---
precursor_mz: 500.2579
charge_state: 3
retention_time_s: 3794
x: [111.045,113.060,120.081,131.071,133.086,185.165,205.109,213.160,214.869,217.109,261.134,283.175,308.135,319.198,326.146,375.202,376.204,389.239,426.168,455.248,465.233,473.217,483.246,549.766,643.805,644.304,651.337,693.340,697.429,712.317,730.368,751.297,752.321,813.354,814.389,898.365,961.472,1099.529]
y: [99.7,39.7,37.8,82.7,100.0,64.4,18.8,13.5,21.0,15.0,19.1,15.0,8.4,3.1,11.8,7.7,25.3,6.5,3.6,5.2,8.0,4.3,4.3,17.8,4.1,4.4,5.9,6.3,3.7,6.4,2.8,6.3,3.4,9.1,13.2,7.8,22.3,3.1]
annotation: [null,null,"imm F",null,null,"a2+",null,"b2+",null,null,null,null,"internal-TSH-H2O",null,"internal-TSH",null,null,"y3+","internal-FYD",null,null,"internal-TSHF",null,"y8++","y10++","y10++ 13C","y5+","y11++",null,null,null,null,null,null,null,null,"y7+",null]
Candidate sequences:
  LVTSHFYDFLEK	0.99
Mods: none; Formula: C72H103N15O20; Calculated mass: 1497.7504 Da; Share of listed intensity explained: 29%; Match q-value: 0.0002; Source protein: histidine--tRNA ligase (PF3D7_1445100, Q8IL22); Position in protein: 561-572; Species: Plasmodium falciparum; Residues whose order the peaks leave open: T3-S4, F6-Y7, D8-F9, L10-K12

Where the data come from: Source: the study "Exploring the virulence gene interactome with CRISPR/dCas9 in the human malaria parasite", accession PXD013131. The biological source of the sample is Plasmodium falciparum 3D7. The sample: strain: 3D7. The proteins had been digested by trypsin. Spectra from Q Exactive HF-X, fragmentation method HCD.